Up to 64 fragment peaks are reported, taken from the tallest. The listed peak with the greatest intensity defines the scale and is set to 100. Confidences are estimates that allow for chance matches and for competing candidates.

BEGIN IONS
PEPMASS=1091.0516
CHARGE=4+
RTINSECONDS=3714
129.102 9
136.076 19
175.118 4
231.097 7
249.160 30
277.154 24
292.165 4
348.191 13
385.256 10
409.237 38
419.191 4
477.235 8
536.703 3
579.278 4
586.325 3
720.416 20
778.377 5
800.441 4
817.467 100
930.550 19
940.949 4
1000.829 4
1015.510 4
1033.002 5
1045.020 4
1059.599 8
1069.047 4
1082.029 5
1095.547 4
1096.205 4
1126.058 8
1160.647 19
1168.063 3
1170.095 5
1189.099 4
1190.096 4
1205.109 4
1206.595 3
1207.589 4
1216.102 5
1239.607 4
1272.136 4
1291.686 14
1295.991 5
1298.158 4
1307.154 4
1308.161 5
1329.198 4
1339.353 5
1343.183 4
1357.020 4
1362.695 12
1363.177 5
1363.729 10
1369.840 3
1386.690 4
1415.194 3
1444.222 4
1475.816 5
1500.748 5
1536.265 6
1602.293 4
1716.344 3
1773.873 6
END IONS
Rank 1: YLAEFATGNDRKEAAENSLVAYKAASDIAMTELPPTHPIR
Assignment confidence: 90%
Modified residues: none | Elemental formula: C192H302N52O62S | Monoisotopic mass: 4360.1798 Da | Precursor mass error: -0.6 ppm | Explained intensity: 68% | Cleavages seen: 16 of 39 | Source protein: 14-3-3 protein epsilon (YWHAE, P62258) | Position in protein: 131-170 | Protein's organism: Homo sapiens | Order taken from the database: Y1-L2, F5-N17, S18-A21, K23-A24, A25-D27, I28-A29, P35-H37, P38-I39
Assignments: 175.12 = y1, 385.26 = y3, 720.42 = y6, 817.47 = y7, 409.24 = y7^2, 930.55 = y8, 1059.60 = y9, 1160.65 = y10, 1291.69 = y11, 1475.82 = y13, 277.15 = b2, 348.19 = b3, 477.24 = b4, 940.95 = b17^2, 1126.06 = b21^2, 1207.59 = b22^2, 1307.15 = b24^2, 1716.34 = b32^2, 800.44 = y7-NH3, 778.38 = b7-H2O, 1082.03 = b20-NH3^2, 249.16 = a2, 231.10 = internal TE, 292.17 = internal YK, 419.19 = internal AEFA, 136.08 = Imm-Y

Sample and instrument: The biological source of the sample is Homo sapiens. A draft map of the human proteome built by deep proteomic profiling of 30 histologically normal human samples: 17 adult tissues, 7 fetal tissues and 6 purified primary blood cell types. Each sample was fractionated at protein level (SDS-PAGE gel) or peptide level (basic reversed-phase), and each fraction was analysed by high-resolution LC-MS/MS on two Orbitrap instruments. Conditions of this sample: clinical group: histologically normal; time: fetal; material: ovary; extract: basic reversed-phase peptide fractionation; method: basic reversed-phase fractionation, LTQ Orbitrap Elite; fraction: 16. Digestion: trypsin. Fragmented using HCD.